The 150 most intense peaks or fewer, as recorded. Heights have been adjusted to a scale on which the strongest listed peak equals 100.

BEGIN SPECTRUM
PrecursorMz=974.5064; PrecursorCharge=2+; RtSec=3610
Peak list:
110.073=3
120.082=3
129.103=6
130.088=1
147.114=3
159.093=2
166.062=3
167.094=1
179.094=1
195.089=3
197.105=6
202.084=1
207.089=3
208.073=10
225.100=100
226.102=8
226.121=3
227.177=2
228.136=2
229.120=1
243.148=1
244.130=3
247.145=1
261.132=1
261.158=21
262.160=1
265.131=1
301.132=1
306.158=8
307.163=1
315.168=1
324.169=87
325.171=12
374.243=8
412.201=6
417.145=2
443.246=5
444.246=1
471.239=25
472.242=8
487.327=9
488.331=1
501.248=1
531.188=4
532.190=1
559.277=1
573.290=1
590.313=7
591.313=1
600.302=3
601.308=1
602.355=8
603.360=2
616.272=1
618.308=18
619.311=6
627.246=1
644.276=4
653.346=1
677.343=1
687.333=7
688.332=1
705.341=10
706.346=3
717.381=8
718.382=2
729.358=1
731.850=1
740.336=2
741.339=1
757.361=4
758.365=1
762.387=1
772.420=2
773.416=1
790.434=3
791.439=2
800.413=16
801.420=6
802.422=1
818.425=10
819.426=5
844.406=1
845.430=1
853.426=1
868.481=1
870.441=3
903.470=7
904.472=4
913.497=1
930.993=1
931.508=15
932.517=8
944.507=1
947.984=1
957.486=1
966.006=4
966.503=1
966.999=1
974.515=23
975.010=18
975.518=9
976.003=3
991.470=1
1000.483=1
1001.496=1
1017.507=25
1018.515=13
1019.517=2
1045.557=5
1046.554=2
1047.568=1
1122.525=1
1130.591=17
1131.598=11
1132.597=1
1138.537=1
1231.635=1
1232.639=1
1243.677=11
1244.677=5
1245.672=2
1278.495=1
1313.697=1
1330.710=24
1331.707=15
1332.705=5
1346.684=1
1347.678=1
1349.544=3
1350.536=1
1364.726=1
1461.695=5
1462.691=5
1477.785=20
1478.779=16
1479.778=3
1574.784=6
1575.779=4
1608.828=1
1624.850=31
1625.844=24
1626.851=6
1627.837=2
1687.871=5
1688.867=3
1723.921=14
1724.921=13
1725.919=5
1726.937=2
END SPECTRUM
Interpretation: SHVFFSLINWDDLINK (very strong, 99%)
Modifications: none | Formula: C92H134N22O25 | Theoretical neutral mass: 1946.9890 Da | Bond coverage: 15 of 15 | Species: Homo sapiens | Measured neutral mass: 1946.998 Da | Residues whose order the peaks leave open: none
Peak identities:
225.100 → b2
324.169 → b3
1624.850 → y13
471.239 → b4
1017.507 → y8
1330.710 → y11
1625.844 → y13+i
974.515 → precursor(2+)
261.158 → y2
1477.785 → y12
975.010 → precursor(2+)+i
618.308 → b5
1130.591 → y9
1478.779 → y12+i
800.413 → b7-H2O
931.508 → b8
1331.707 → y11+i
1723.921 → y14
1018.515 → y8+i
1724.921 → y14+i
325.171 → b3+i
1243.677 → y10
1131.598 → y9+i
705.341 → b6
818.425 → b7
487.327 → y4
975.518 → precursor(2+)+2i
602.355 → y5
226.102 → b2+i
717.381 → y6
306.158 → b3-H2O
932.517 → b8+i
472.242 → b4+i
374.243 → y3
903.470 → y7
590.313 → a5
687.333 → b6-H2O
1626.851 → y13+2i
197.105 → a2
801.420 → b7-H2O+i
129.103 → y1-H2O
1574.784 → b13
619.311 → b5+i
1461.695 → b12
1725.919 → y14+2i
1045.557 → b9
819.426 → b7+i
1332.705 → y11+2i
1244.677 → y10+i
1687.871 → b14
1462.691 → b12+i
443.246 → a4
531.188 → NWDD internal
904.472 → y7+i
1575.779 → b13+i
110.073 → imm(H)
1479.778 → y12+2i
706.346 → b6+i
147.114 → y1
244.130 → y2-NH3
790.434 → a7
207.089 → b2-H2O
1688.867 → b14+i
120.082 → imm(F)
600.302 → b5-H2O
159.093 → imm(W)
1245.672 → y10+2i
1046.554 → b9+i
718.382 → y6+i
603.360 → y5+i
791.439 → a7+i
417.145 → WDD internal
1019.517 → y8+2i
227.177 → LI internal
1726.937 → y14+3i
228.136 → IN internal
262.160 → y2+i
1000.483 → y8-NH3
688.332 → b6-H2O+i
930.993 → y15(2+)
247.145 → VF internal
913.497 → b8-H2O
1231.635 → b10
1232.639 → b10+i
488.331 → y4+i
1132.597 → y9+2i
591.313 → a5+i
802.422 → b7-H2O+2i
243.148 → y2-H2O
229.120 → DL internal
444.246 → a4+i
130.088 → y1-NH3
301.132 → NW internal
532.190 → NWDD internal+i
601.308 → b5-H2O+i
677.343 → a6
307.163 → b3-H2O+i

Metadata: The sample is from Homo sapiens. The proteins had been digested by trypsin. Fragment ions were generated by HCD.